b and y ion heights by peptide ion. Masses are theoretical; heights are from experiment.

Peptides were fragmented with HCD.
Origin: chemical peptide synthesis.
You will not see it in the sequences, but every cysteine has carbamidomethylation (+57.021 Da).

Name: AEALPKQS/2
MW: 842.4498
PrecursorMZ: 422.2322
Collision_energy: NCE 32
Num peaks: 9
106.050 40 y1
201.087 899 b2
230.132 40 y4++
234.108 230 y2
272.124 470 b3
362.203 140 y3
459.256 999 y4
572.340 120 y5
643.377 130 y6

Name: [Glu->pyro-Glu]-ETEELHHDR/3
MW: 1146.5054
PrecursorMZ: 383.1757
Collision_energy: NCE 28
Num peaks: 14
175.119 320 y1
213.087 210 b2
214.106 130 y3++
282.635 949 y4++
290.146 230 y2
339.178 450 y5++
342.130 40 b3
403.699 340 y6++
427.205 999 y3
468.220 420 y7++
518.744 70 y8++
564.264 350 y4
677.348 80 y5
806.390 20 y6

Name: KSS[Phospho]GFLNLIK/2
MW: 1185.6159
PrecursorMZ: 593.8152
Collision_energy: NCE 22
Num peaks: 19
147.113 918 y1
216.134 472 b2
260.197 418 y2
373.281 121 y3
383.133 378 b3
407.678 40 b7++
464.220 256 b8++
487.324 229 y4
520.762 81 b9++
587.223 202 b5
600.408 229 y5
700.307 216 b6
747.476 54 y6
804.498 877 y7
814.349 378 b7
927.434 783 b8
971.496 418 y8
1040.518 999 b9
1058.528 607 y9

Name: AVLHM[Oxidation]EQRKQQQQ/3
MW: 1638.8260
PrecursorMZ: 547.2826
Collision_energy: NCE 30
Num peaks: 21
147.076 350 y1
171.113 480 b2
275.135 50 y2
284.197 60 b3
403.194 20 y3
408.228 20 y6++
421.256 80 b4
472.257 200 y7++
491.250 200 b8++
536.778 50 y8++
555.298 20 b9++
568.291 20 b5
610.296 360 y9++
619.327 90 b10++
659.347 20 y5
678.826 799 y10++
683.356 170 b11++
697.334 60 b6
735.368 999 y11++
747.386 230 b12++
784.902 50 y12++

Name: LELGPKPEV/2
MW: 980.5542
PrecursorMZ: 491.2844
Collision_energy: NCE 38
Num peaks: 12
118.086 160 y1
243.134 999 b2
247.129 50 y2
285.168 50 y5++
344.182 859 y3
356.218 10 b3
472.277 140 y4
569.329 180 y5
626.351 390 y6
739.435 370 y7
864.483 20 b8
868.477 90 y8

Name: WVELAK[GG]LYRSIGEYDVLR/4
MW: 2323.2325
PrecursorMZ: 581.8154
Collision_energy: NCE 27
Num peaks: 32
175.119 80 y1
194.139 50 y3++
251.653 50 y4++
286.155 320 b2
288.203 300 y2
333.184 290 y5++
387.271 519 y3
415.198 150 b3
502.298 999 y4
528.282 100 b4
553.967 50 b13+++
575.981 130 y13+++
599.319 180 b5
599.660 140 y14+++
604.325 70 y10++
637.356 70 b9++
665.362 709 y5
680.369 140 y16+++
680.872 80 b10++
685.857 649 y11++
713.392 200 y17+++
737.414 250 b11++
742.399 879 y12++
765.925 130 b12++
794.404 120 y6
830.446 260 b13++
841.457 90 b6
851.426 440 y7
863.468 150 y13++
898.986 200 y14++
954.541 60 b7
955.528 120 y15++

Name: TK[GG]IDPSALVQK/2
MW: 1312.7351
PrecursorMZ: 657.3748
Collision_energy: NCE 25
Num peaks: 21
147.113 60 y1
275.171 160 y2
344.193 539 b2
374.240 110 y3
414.217 10 b7++
457.277 350 b3
470.759 40 b8++
487.324 70 y4
520.293 20 b9++
558.361 30 y5
572.304 320 b4
606.851 150 y10++
645.393 20 y6
742.446 689 y7
756.389 20 b6
827.426 60 b7
857.473 589 y8
940.510 110 b8
970.557 999 y9
1039.578 140 b9
1167.637 50 b10

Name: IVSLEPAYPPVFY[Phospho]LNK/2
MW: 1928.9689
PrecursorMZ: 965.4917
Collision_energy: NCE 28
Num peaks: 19
147.113 10 y1
213.160 140 b2
261.156 30 y2
300.192 150 b3
413.276 50 b4
529.260 80 y8++
542.318 130 b5
610.791 10 y9++
617.269 50 y4
694.836 130 y11++
710.408 10 b7
764.338 90 y5
873.472 40 b8
960.459 110 y7
1057.512 999 y8
1220.575 130 y9
1291.612 60 y10
1388.665 699 y11
1517.708 10 y12

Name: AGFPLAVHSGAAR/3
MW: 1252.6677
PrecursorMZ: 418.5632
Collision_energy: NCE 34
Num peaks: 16
129.066 110 b2
175.119 270 y1
246.156 50 y2
276.134 10 b3
299.656 649 y6++
349.191 140 y7++
374.215 260 y4
384.709 350 y8++
441.251 350 y9++
461.247 869 y5
489.778 290 y10++
598.306 999 y6
697.374 420 y7
768.411 739 y8
881.495 210 y9
978.548 50 y10

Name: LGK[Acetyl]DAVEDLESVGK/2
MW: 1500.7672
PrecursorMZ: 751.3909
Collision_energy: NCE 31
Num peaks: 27
147.113 60 y1
171.113 70 b2
204.134 400 y2
303.203 150 y3
341.218 689 b3
374.198 30 y7++
390.235 410 y4
456.245 350 b4
492.256 20 b9++
519.277 210 y5
527.282 160 b5
626.351 100 b6
632.361 230 y6
666.338 130 y12++
694.849 20 y13++
747.388 330 y7
755.393 30 b7
870.420 70 b8
876.431 969 y8
975.499 689 y9
983.504 30 b9
1046.536 589 y10
1112.547 20 b10
1161.563 999 y11
1199.579 20 b11
1331.669 50 y12
1388.690 140 y13